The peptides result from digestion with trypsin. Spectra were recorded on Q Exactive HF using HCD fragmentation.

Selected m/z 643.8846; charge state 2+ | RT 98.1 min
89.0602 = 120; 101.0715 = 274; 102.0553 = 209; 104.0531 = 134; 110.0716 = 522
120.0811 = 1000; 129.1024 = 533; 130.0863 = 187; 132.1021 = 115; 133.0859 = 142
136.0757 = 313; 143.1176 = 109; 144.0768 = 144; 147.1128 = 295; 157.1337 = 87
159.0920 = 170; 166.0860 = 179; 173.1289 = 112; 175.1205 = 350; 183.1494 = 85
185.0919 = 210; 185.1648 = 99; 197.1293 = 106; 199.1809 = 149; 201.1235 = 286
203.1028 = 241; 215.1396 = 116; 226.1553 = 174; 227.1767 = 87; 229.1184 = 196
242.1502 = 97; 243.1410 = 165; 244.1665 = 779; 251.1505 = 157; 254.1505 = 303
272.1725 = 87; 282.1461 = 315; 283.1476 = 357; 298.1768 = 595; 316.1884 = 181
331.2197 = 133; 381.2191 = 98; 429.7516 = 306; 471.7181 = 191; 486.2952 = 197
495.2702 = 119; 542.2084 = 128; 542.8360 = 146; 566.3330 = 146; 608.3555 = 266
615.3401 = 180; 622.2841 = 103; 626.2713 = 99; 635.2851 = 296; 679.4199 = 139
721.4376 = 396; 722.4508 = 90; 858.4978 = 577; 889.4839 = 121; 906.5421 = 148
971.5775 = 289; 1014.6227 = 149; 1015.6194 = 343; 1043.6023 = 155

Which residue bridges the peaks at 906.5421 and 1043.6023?
It works out to 137.0602, which fits histidine (H) (residue mass 137.0589).

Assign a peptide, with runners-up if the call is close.
  TTILHLLNHPK: very strong, 99%

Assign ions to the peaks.
110.07: imm H, 129.10: y1-H2O, 130.09: y1-NH3, 147.11: y1, 185.09: b2-H2O, 197.13: internal TI-H2O, 199.18: internal IL-CO, 203.10: b2, 215.14: internal TI, 226.16: y2-H2O, 227.18: internal IL, 244.17: y2, 251.15: internal LH, 298.18: b3-H2O, 316.19: b3, 429.75: y7 2+, 486.30: y8 2+, 495.27: y4, 542.84: y9 2+, 566.33: b5, 608.36: y5, 679.42: b6, 721.44: y6, 858.50: y7, 906.54: b8, 971.58: y8, 1043.60: b9

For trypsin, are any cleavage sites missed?
No missed sites.

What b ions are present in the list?
b2, b3, b5, b6, b8 and b9.

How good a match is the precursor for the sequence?
By calculation the m/z is 643.8826, which means an error of +3.1 ppm.

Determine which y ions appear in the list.
y1, y2, y4, y5, y6, y7, y8 and y9.